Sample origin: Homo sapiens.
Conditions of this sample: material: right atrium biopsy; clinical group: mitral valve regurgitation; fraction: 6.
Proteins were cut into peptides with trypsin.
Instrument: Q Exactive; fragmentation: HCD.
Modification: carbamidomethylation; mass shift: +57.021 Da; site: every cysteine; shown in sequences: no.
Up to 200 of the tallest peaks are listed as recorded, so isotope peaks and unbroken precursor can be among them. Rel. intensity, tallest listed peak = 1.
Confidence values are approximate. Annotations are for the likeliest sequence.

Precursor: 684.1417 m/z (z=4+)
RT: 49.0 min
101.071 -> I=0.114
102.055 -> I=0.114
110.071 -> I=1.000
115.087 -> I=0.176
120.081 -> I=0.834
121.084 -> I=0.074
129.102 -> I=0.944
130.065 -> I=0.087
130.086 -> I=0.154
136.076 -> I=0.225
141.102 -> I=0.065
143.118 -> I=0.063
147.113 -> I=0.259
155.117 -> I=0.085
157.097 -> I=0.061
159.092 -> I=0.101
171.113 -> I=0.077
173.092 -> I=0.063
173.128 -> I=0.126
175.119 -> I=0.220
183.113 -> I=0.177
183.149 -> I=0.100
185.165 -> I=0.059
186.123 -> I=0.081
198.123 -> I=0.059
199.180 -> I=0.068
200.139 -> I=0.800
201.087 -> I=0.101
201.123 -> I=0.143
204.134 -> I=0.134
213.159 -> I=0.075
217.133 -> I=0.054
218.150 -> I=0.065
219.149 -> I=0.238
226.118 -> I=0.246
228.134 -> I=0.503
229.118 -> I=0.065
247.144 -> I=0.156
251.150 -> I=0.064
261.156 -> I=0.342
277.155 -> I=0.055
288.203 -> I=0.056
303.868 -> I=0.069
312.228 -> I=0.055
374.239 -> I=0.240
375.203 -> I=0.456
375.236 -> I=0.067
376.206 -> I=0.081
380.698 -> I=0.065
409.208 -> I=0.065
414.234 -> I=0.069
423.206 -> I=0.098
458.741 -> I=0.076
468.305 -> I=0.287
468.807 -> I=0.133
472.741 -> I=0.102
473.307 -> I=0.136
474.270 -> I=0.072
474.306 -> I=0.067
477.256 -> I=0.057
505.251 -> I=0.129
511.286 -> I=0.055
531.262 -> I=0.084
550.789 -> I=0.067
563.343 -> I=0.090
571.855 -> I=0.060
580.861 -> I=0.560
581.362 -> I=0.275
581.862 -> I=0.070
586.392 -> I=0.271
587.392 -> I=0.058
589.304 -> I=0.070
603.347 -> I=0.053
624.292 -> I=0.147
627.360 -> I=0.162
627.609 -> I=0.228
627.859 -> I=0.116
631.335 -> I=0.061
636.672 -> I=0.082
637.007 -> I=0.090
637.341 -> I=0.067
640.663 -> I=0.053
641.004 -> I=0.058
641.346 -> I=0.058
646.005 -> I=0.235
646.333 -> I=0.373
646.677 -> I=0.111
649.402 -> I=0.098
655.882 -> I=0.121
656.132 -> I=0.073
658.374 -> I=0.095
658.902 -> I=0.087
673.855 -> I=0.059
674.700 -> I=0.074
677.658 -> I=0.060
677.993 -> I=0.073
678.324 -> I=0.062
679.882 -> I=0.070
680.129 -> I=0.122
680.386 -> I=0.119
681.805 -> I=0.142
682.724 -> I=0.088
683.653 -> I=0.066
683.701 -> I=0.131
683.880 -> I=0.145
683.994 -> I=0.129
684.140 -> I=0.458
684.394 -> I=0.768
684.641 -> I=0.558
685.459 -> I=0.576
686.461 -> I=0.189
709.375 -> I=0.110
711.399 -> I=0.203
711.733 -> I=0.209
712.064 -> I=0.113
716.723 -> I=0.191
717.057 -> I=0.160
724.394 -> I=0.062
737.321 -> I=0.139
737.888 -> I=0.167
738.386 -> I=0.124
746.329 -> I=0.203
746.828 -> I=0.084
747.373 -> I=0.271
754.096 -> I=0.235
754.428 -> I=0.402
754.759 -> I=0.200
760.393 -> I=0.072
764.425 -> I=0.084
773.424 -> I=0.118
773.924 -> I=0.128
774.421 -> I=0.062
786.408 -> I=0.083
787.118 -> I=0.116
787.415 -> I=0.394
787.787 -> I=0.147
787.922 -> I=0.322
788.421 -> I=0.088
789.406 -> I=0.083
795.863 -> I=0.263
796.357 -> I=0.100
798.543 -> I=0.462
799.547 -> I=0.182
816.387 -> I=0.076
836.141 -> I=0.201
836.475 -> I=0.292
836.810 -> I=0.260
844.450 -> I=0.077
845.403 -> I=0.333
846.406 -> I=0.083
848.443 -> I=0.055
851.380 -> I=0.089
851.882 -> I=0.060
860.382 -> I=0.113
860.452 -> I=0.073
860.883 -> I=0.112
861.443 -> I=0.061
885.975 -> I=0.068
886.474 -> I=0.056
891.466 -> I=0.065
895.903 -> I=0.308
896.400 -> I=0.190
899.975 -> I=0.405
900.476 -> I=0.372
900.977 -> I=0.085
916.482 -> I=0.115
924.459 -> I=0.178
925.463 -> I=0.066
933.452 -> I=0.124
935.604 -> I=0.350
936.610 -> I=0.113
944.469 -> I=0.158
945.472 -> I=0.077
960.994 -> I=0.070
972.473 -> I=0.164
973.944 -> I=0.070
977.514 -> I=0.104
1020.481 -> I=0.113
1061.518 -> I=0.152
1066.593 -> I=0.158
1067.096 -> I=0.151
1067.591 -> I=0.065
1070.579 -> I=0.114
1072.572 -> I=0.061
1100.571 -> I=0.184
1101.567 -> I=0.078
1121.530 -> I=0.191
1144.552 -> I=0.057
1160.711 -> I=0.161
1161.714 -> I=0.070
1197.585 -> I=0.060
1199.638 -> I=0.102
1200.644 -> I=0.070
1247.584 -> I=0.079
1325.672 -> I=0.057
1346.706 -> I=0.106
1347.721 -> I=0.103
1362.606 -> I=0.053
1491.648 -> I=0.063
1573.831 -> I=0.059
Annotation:
mz,ion
147.113,y1 +K
204.134,y2 +G
261.156,y3 +G
374.239,y4 +L
473.307,y5 +V
586.392,y6 +L
798.543,y8 +LV
935.604,y9 +H
468.305,y9(2+)
1160.711,y11 +PQ
580.861,y11(2+)
658.902,y13(2+) +GV
1066.593,y21(2+)
711.399,y21(3+)
754.096,y22(3+) +K
787.118,y23(3+) +V
836.141,y24(3+) +F
627.360,y24(4+)
228.134,b2 +NL
375.203,b3 +F
474.270,b4 +V
709.375,b13(2+)
737.888,b14(2+) +G
1573.831,b15 +V
787.415,b15(2+)
899.975,b17(2+) +PQ
646.005,b18(3+) +H
716.723,b20(3+) +LV
129.102,y1-H2O
130.086,y1-NH3
186.123,y2-H2O
891.466,b17-NH3(2+)
200.139,a2
679.882,prec-NH3(4+)
684.140,prec(4+)
143.118,LG-CO internal
157.097,GV internal
171.113,LG internal
185.165,LV-CO internal
198.123,PQ-CO internal
213.159,LV internal
219.149,FV-CO internal
226.118,PQ internal
247.144,FV internal
251.150,HL internal
312.228,VLV internal
375.236,FVK internal
101.071,Q immonium
102.055,E immonium
110.071,H immonium
120.081,F immonium
121.084,F immonium M+1
376.206,b3 M+1
468.807,y9(2+) M+1
581.362,y11(2+) M+1
581.862,y11(2+) M+2
587.392,y6 M+1
627.609,y24(4+) M+1
627.859,y24(4+) M+2
646.333,b18(3+) M+1
680.129,prec-NH3(4+) M+1
680.386,prec-NH3(4+) M+2
684.394,prec(4+) M+1
684.641,prec(4+) M+2
711.733,y21(3+) M+1
712.064,y21(3+) M+2
717.057,b20(3+) M+1
738.386,b14(2+) M+1
754.428,y22(3+) M+1
754.759,y22(3+) M+2
787.922,b15(2+) M+1
788.421,b15(2+) M+2
799.547,y8 M+1
836.475,y24(3+) M+1
836.810,y24(3+) M+2
900.476,b17(2+) M+1
900.977,b17(2+) M+2
936.610,y9 M+1
1067.096,y21(2+) M+1
1067.591,y21(2+) M+2
1161.714,y11 M+1
Peptide matches:
* NLFVKSAGSRIEDGVPQHLVLVLGGK (prob. 0.99)
Modifications: none | Elemental formula: C123H205N35O35 | Mass error: +1.4 ppm | Explained intensity: 60% | Bond coverage: 15 of 25 | Taxon: Homo sapiens | Observed mass: 2732.538 Da | Stretches of unproven order: N1-L2, S6-D13, P16-Q17, L19-V20